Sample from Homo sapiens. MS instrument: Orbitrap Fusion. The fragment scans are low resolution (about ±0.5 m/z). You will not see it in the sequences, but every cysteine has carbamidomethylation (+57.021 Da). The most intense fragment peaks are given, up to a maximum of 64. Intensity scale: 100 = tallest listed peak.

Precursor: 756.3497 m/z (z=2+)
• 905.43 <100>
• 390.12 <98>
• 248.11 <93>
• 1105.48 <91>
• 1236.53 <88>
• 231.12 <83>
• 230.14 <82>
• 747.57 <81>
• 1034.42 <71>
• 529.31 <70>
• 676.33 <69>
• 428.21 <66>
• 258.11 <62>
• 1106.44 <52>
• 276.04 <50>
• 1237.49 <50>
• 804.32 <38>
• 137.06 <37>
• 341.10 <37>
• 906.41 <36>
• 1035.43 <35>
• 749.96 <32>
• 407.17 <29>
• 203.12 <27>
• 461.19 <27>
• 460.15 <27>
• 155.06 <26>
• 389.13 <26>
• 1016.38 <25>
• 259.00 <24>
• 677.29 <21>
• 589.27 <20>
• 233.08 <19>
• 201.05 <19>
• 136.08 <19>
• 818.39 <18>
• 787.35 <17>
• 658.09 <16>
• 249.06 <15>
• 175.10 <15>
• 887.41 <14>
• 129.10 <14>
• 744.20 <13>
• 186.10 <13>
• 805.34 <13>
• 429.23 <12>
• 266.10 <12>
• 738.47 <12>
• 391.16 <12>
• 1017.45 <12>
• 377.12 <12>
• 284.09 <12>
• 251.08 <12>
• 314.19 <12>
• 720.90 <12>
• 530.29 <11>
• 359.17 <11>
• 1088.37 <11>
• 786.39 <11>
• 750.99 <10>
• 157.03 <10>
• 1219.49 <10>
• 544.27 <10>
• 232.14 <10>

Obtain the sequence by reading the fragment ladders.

Precursor m/z 756.3497, charge 2+, neutral mass 1510.685 Da.

From a start of water plus a proton (19.018), the y ions read from the C-terminal end:
y ion 155.06: +136.04 = an open gap
y ion 284.09: +129.03 = E
y ion 341.10: +57.01 = G
y ion 428.21: +87.11 = S
y ion 529.31: +101.10 = T
y ion 676.33: +147.02 = F
y ion 804.32: +127.99 = K/Q
y ion 905.43: +101.11 = T
y ion 1034.42: +128.99 = E
y ion 1105.48: +71.06 = A
y ion 1236.53: +131.05 = M
MH+ - last y ion: 275.16 = a gap, perhaps C(+57.02) + D, or F + K/Q, or K/Q + M(+15.99)

b series read N-terminus first; origin at a proton (1.007):
b2 276.04: +275.03 = a gap, perhaps C(+57.02) + D, or F + K/Q, or K/Q + M(+15.99)
b3 407.17: +131.13 = M

Result: <275.03>MAET(K/Q)FTSGE<136.04>, incomplete where a mass is shown.

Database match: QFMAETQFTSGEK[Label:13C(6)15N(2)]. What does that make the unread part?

- QF: calculated 275.127, observed 275.03
- K[Label:13C(6)15N(2)]: calculated 136.109, observed 136.04
Peptide mass: 1510.685 Da (calculated).

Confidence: 99%
Marked peaks:
y1-H2O 137.06
y1 155.06
a2 248.11
b2-H2O 258.11
y2-H2O 266.10
b2 276.04
y2 284.09
y3 341.10
b3-H2O 389.13
b3-NH3 390.12
b3-NH3 isotope 391.16
b3 407.17
y4 428.21
y4 isotope 429.23
b4-H2O 460.15
b4-NH3 461.19
y5 529.31
y5 isotope 530.29
b5-H2O 589.27
y6 676.33
y6 isotope 677.29
precursor-H2O++ 747.57
y7-H2O 786.39
y7-NH3 787.35
y7 804.32
y7 isotope 805.34
b7-H2O 818.39
y8-H2O 887.41
y8 905.43
y8 isotope 906.41
y9 1034.42
y9 isotope 1035.43
y10 1105.48
y10 isotope 1106.44
y11-NH3 1219.49
y11 1236.53
y11 isotope 1237.49